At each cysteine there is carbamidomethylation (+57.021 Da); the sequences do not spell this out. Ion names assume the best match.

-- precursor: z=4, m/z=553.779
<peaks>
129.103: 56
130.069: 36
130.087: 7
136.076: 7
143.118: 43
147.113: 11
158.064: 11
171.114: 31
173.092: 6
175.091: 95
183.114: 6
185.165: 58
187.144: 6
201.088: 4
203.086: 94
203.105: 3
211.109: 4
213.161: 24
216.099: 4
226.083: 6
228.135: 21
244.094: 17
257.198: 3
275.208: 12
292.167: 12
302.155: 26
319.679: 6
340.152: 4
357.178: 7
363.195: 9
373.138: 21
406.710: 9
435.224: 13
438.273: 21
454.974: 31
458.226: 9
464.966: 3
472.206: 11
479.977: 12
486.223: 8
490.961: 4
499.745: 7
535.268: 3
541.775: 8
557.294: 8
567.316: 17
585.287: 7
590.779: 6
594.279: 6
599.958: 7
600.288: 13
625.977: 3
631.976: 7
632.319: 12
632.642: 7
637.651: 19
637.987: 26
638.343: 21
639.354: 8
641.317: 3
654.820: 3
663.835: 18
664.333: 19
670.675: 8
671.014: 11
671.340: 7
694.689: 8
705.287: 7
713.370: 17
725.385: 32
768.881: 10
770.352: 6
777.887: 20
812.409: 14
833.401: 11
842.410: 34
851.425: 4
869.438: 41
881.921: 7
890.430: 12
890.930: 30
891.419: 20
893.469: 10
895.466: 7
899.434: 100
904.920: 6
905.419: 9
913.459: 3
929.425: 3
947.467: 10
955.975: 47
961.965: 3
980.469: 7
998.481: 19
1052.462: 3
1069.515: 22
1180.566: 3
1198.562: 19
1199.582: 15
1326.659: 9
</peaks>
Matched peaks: 129.103 (y1-H2O); 130.087 (y1-NH3); 136.076 (Imm-Y); 143.118 (int(AV-CO)); 147.113 (y1); 171.114 (int(AV)); 173.092 (int(EA-CO)); 175.091 (a2); 185.165 (int(VL-CO)); 201.088 (int(EA)); 203.086 (b2); 213.161 (int(VL)); 216.099 (int(NE-CO)); 226.083 (int(NE-H2O)); 228.135 (int(LN)); 244.094 (int(NE)); 257.198 (y2-H2O); 275.208 (y2); 292.167 (int(YK)); 302.155 (b3); 319.679 (y5 2+); 357.178 (y10 3+); 363.195 (y6 2+); 373.138 (int(NEQ(deam))); 406.710 (y7 2+); 435.224 (y8 2+); 438.273 (y3); 458.226 (int(KEAE)); 472.206 (int(NEQ(deam)V)); 486.223 (int(LNEQ(deam))); 499.745 (y9 2+); 535.268 (y10 2+); 567.316 (y4); 590.779 (y11-H2O 2+); 599.958 (y16 3+); 600.288 (y16 3+ 13C); 637.651 (y17 3+); 637.987 (y17 3+ 13C); 663.835 (y12 2+); 664.333 (y12 2+ 13C); 670.675 (y18 3+); 671.014 (y18 3+ 13C); 713.370 (y13 2+); 725.385 (y6); 768.881 (y14-H2O 2+); 777.887 (y14 2+); 833.401 (y15-H2O 2+); 842.410 (y15 2+); 851.425 (y8-H2O); 869.438 (y8); 890.430 (y16-H2O 2+); 899.434 (y16 2+); 947.467 (y17-NH3 2+); 955.975 (y17 2+); 980.469 (y9-H2O); 998.481 (y9); 1069.515 (y10); 1198.562 (y11); 1326.659 (y12)
Sequence: MAVLNEQ(deam)VKEAEGSSAEYKK, 0.95
Calculated mass: 2211.0729 Da
Protein: Nuclear autoantigenic sperm protein (NASP, P49321)
Organism: Homo sapiens
Measured neutral mass: 2211.087 Da

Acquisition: The sample material stems from Homo sapiens. Protein cleavage by trypsin. MS/MS fragmentation: HCD.